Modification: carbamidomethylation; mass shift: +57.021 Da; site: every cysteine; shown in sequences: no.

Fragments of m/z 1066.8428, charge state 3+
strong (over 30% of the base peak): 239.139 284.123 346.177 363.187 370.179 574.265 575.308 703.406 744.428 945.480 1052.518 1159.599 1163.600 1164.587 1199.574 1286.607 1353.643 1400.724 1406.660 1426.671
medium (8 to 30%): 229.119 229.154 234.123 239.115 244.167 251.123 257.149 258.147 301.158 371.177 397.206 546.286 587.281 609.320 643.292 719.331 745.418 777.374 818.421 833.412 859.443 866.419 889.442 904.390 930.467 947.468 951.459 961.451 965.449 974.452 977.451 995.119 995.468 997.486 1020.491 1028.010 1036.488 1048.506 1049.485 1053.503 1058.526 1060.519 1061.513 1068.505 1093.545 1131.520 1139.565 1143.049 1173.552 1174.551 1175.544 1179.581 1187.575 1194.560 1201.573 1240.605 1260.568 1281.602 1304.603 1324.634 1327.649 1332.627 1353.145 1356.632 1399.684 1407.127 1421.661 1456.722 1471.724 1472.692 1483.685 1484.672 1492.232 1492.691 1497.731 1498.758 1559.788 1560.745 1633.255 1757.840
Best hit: [Acetyl]-TLMFGSYLDDEKNWGLSFYADKPETTK [speculative, 25%]; else TLMFGSYLDDEK[Acetyl]NWGLSFYADKPETTK [speculative, 15%]
Precursor neutral mass: 3197.507 Da
Fragment assignments (first sequence): 229.154 -> a2, 239.139 -> b2-H2O, 257.149 -> b2, 370.179 -> b3-H2O, 574.265 -> b5-H2O, 575.308 -> y5, 703.406 -> y6, 818.421 -> y7, 889.442 -> y8, 1052.518 -> y9, 1199.574 -> y10, 1260.568 -> y21^2, 1286.607 -> y11, 1332.627 -> y23^2, 1399.684 -> y12, 1456.722 -> y13

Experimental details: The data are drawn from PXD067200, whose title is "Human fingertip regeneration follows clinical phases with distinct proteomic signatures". Origin (species): Homo sapiens. Sample conditions: material: wound fluid; clinical group: fingertip amputation wound; treatment: silicone finger cap. Protein digestion was performed with trypsin. Mass spectrometer used: Q Exactive HF.